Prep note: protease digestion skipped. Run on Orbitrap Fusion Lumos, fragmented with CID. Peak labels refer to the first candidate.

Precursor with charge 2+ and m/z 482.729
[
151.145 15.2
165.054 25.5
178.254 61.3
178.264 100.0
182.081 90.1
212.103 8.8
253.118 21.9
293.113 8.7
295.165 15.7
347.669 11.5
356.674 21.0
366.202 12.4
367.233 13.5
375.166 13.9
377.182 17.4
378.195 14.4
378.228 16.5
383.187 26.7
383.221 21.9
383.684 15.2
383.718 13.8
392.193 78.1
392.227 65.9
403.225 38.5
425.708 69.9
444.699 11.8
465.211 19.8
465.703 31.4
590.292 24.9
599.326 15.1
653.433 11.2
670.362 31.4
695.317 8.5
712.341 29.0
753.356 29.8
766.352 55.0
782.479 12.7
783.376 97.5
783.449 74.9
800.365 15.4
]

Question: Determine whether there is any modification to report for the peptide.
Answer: The answer is no.

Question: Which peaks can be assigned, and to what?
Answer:
ion	m/z
y1	182.081
b2	212.103
y2	253.118
b6-H2O²⁺	347.669
b6²⁺	356.674
y3	366.202
b3	375.166
y6²⁺	377.182
b7-H2O²⁺	383.187
b7²⁺	392.193
y7²⁺	425.708
y5	590.292
b6-NH3	695.317
b6	712.341
y6	753.356
b7-NH3	766.352
b7	783.376

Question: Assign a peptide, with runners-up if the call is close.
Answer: NPYSHLAY
Match confidence: very high, 99%